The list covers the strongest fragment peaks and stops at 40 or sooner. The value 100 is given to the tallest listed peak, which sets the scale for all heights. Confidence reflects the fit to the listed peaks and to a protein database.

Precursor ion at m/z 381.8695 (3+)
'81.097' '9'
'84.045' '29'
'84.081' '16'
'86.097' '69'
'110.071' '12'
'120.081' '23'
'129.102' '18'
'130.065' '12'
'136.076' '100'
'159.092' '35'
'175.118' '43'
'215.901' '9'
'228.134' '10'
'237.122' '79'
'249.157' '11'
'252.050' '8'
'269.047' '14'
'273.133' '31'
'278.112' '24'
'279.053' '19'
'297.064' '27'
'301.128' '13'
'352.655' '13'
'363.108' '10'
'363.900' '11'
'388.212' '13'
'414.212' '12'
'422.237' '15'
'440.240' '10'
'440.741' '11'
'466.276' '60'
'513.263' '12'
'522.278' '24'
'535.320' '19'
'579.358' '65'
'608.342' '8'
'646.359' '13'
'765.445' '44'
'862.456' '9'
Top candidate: TYNWIYKR (99%)
Matched intensity: 66%; Bonds covered: 5 of 7; From protein: Choline dehydrogenase (BATR1942_13340, A0ABM5M0C2); Precursor neutral mass: 1142.587 Da; Order not shown by the fragments: T1-Y2, Y6-K7
Fragment assignments: 136.076 is imm Y, 237.122 is a2, 86.097 is imm L/I, 579.358 is y4, 466.276 is y3, 765.445 is y5, 175.118 is y1, 159.092 is imm W, 273.133 is int(NW-CO), 278.112 is int(YN), 84.081 is imm K-NH3, 301.128 is int(NW), 513.263 is y7-NH3^2, 414.212 is int(NWI), 440.741 is y6^2 13C, 440.240 is y6^2, 862.456 is y6-NH3

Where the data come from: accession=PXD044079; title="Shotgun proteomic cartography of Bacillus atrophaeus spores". Species: Bacillus atrophaeus ATCC 9372. Experimental condition: strain: ATCC 9372; material: spores; extract: SDS-PAGE single band, trypsin digest. The protein sample was treated with trypsin for digestion. Instrument = Q Exactive HF.